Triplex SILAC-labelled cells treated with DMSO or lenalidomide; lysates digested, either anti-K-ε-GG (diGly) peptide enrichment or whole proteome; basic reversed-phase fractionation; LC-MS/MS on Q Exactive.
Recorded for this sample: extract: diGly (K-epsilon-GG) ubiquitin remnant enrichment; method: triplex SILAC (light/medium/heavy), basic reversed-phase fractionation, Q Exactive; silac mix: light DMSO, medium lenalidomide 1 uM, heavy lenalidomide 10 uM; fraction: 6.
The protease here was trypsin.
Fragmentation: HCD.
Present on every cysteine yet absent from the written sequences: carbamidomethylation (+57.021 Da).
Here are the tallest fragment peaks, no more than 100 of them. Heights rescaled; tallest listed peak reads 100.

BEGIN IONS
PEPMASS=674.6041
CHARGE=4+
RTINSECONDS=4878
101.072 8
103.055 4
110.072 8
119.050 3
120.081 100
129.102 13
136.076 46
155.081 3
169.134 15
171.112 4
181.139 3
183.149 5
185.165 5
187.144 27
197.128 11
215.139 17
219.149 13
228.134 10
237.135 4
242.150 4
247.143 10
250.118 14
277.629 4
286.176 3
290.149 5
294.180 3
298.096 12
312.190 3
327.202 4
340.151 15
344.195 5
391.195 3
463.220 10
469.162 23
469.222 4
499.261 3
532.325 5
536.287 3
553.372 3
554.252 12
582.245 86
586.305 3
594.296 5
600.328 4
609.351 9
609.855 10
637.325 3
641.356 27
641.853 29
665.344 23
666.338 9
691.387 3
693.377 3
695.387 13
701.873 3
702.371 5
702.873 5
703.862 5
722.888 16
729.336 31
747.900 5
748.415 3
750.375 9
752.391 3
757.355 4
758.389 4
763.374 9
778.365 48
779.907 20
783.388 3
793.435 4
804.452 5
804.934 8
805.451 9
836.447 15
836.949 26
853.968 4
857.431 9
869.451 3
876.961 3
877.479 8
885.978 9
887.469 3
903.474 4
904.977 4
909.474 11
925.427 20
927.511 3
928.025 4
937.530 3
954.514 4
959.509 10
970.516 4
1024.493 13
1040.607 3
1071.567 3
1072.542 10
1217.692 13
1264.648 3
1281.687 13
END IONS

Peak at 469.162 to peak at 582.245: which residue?
The match is leucine or isoleucine (L/I): gap 113.083, residue mass 113.084.

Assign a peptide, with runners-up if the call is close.
HCGNIPVFVINYPLTLKPFYM(ox)R 0.98

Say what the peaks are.
110.072 -> imm(H) | 120.081 -> imm(F) | 136.076 -> imm(Y) | 169.134 -> internal-PV-CO | 187.144 -> internal-LT-CO | 197.128 -> internal-PV | 215.139 -> internal-LT | 219.149 -> internal-VF-CO | 228.134 -> internal-NI | 247.143 -> internal-VF | 294.180 -> internal-PLT-H2O | 298.096 -> b2+ | 312.190 -> internal-PLT | 327.202 -> internal-VIN | 340.151 -> b6++ | 344.195 -> internal-PVF | 391.195 -> internal-INY | 463.220 -> b8++ | 469.162 -> b4+ | 536.287 -> y8++ | 553.372 -> internal-PLTLK | 554.252 -> a5+ | 582.245 -> b5+ | 600.328 -> y20++++ | 609.351 -> y10-CH4SO++ | 609.855 -> y10-CH4SO++ M+1 | 641.356 -> y10++ | 641.853 -> y10++ M+1 | 665.344 -> y5-CH4SO+ | 722.888 -> y11++ | 729.336 -> y5+ | 750.375 -> a7+ | 778.365 -> b7+ | 779.907 -> y12++ | 793.435 -> y6-CH4SO+ | 804.452 -> y13-CH4SO++ | 836.447 -> y13++ | 836.949 -> y13++ M+1 | 857.431 -> y6+ | 877.479 -> y14-NH3++ | 885.978 -> y14++ | 925.427 -> b8+ | 927.511 -> y15-CH4SO++ | 959.509 -> y15++ | 970.516 -> y7+ | 1024.493 -> b9+ | 1071.567 -> y8+ | 1281.687 -> y10+